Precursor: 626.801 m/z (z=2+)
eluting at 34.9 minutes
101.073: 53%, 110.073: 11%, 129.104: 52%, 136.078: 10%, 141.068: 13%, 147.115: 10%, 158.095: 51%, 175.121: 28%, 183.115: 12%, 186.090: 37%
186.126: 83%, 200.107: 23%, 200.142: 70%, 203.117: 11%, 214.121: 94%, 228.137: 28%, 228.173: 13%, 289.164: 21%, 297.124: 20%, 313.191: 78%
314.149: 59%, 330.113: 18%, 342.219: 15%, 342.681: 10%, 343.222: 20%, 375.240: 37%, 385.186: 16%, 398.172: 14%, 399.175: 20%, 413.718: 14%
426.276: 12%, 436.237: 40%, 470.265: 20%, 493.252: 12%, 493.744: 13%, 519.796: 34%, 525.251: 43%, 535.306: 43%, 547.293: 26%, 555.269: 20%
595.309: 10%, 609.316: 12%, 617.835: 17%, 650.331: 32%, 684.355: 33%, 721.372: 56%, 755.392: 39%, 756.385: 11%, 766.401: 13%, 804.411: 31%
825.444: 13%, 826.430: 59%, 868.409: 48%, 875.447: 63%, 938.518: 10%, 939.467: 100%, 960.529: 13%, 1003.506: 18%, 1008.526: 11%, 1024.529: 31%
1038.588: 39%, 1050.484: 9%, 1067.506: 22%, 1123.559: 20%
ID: NAQAM(ox)ADVFNR (firm)
Calculated mass: 1251.5666 Da
Explained intensity: 36%
Cleavages seen: 9 of 10
From protein: Serine hydroxymethyltransferase (glyA, A0AB35G0V5)
Residues the ladder does not order: N1-A2
Marked peaks: 101.073 (imm Q), 158.095 (a2), 175.121 (y1), 186.090 (b2), 289.164 (y2), 297.124 (b3-NH3), 314.149 (b3), 385.186 (b4), 436.237 (y3), 525.251 (y9-H2O²⁺), 535.306 (y4), 650.331 (y5), 721.372 (y6), 804.411 (y7-CH4SO), 868.409 (y7), 875.447 (y8-CH4SO), 1003.506 (y9-CH4SO), 1050.484 (y9-NH3), 1067.506 (y9)

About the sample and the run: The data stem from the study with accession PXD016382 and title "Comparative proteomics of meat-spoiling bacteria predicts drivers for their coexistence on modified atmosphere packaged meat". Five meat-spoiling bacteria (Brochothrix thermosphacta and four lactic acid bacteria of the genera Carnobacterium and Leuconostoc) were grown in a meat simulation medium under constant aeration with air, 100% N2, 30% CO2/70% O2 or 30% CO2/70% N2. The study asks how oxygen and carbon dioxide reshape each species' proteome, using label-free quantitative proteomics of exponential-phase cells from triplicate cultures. Sample details: material: bacterial cells; medium: meat simulation medium; time: exponential growth phase. Proteolysis was carried out with trypsin. Acquisition details: instrument Q Exactive HF-X, fragmentation HCD.